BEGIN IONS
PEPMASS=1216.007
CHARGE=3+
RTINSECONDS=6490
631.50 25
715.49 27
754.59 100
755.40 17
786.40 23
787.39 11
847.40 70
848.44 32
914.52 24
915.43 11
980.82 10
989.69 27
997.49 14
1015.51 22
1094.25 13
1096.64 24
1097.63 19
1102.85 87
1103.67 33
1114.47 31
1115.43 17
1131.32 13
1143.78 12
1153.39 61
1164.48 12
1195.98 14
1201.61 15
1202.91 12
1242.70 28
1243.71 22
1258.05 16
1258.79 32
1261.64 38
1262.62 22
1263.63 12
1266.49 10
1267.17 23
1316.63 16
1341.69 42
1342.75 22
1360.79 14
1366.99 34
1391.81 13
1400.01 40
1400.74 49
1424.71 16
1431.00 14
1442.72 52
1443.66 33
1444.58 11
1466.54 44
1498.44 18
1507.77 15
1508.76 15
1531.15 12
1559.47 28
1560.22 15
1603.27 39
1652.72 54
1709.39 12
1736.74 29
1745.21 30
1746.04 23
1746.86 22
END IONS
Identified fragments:
| m/z | ion |
|---|---|
| 847.40 | y7 |
| 1261.64 | y9 |
| 631.50 | y9(2+) |
| 1360.79 | y10 |
| 1507.77 | y11 |
| 754.59 | y11(2+) |
| 989.69 | y15(2+) |
| 1102.85 | y17(2+) |
| 1153.39 | y18(2+) |
| 1202.91 | y19(2+) |
| 1267.17 | y20(2+) |
| 1316.63 | y21(2+) |
| 1366.99 | y22(2+) |
| 1431.00 | y23(2+) |
| 1466.54 | y24(2+) |
| 1531.15 | y25(2+) |
| 1559.47 | y26(2+) |
| 1603.27 | y27(2+) |
| 1652.72 | y28(2+) |
| 715.49 | b5 |
| 786.40 | b6 |
| 914.52 | b7 |
| 1015.51 | b8 |
| 1114.47 | b9 |
| 1242.70 | b10 |
| 1341.69 | b11 |
| 1442.72 | b12 |
| 1143.78 | b19(2+) |
| 1400.74 | b22(2+) |
| 1498.44 | b24(2+) |
| 1736.74 | b28(2+) |
| 997.49 | b8-18 |
| 1424.71 | b12-18 |
| 787.39 | b6 M+1 |
| 848.44 | y7 M+1 |
| 915.43 | b7 M+1 |
| 1115.43 | b9 M+1 |
| 1262.62 | y9 M+1 |
| 1443.66 | b12 M+1 |
| 1508.76 | y11 M+1 |
Candidates, best first:
1. (+229.16)-IVSGEAQTVQVTPENLQDFVGK(+229.16)PVFTVER (99%)
Mods: a TMT 6/10/11-plex tag on the N-terminus and a TMT 6/10/11-plex tag on K22
Formula: C158[13C]8H267N39[15N]2O50
Calculated mass: 3644.9820 Da
From protein: Lon protease homolog, mitochondrial (Lonp1, Q8CGK3)
Residues: 716-744
Taxon: Mus musculus
Precursor neutral mass: 3644.999 Da
Order not shown by the fragments: P13-E14, N15-D18, G21-K22, P23-V24, F25-E28

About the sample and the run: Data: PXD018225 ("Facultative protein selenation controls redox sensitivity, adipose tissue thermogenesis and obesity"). Organism of origin: Mus musculus. Proteins were cut into peptides with trypsin. Instrument: LTQ Orbitrap Velos; fragmentation: CID. The fragment scans are low resolution (about ±0.5 m/z).